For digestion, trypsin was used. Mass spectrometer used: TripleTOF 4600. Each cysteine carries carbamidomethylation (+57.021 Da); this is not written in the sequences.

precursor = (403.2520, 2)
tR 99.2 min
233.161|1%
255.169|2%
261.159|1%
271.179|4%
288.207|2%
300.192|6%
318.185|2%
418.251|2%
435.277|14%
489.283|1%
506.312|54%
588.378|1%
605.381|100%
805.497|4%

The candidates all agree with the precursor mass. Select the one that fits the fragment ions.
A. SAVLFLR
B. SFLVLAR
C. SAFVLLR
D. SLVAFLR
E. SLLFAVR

Answer: D (SLVAFLR).

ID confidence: 99%
Ions assigned:
261.159  internal FL
271.179  y2-NH3
288.207  y2
300.192  b3
318.185  internal VAF
418.251  y3-NH3
435.277  y3
489.283  y4-NH3
506.312  y4
605.381  y5
805.497  p